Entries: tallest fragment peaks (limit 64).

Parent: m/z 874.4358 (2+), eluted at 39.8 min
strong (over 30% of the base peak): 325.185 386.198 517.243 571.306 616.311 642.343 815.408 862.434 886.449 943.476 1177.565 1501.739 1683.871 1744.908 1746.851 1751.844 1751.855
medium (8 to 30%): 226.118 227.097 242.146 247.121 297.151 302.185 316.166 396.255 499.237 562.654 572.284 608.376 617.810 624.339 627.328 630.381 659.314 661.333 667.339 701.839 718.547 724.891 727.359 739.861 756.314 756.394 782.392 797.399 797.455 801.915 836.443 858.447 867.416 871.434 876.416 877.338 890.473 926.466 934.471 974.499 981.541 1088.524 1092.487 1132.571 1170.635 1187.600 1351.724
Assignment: NTVAMVQAAGYAPQVVE
Estimated confidence: very strong, 99%
Formula: C76H122N20O25S; Share of listed intensity explained: 47%; Bonds covered: 9 of 16; Protein: Arsenate reductase (CCNA_01571, A0A0H3C8A8); Position in protein: 21-37; Taxon: Caulobacter vibrioides; Termini: one end was not made by the enzyme
Annotated peaks:
| m/z | ion |
|---|---|
| 571.306 | y_5+ |
| 616.311 | b_6+ |
| 1177.565 | b_12+ |
| 1501.739 | b_15+ |
| 815.408 | b_8+ |
| 886.449 | b_9+ |
| 642.343 | y_6+ |
| 386.198 | b_4+ |
| 325.185 | internal PQV |
| 943.476 | b_10+ |
| 862.434 | y_8+ |
| 517.243 | b_5+ |
| 226.118 | internal PQ |
| 499.237 | b_5-H2O+ |
| 1132.571 | y_11+ |
| 1088.524 | b_11-H2O+ |
| 297.151 | b_3-H2O+ |
| 858.447 | a_9+ |
| 624.339 | y_6-H2O+ |
| 797.399 | b_8-H2O+ |

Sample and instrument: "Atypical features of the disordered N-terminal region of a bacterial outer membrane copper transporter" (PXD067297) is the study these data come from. The material is from Caulobacter vibrioides NA1000. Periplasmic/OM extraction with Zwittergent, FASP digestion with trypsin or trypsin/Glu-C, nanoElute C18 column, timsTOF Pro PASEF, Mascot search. Sample conditions: strain: NA1000; medium: PYE. Peptides were generated by digestion with trypsin. MS used: timsTOF Pro.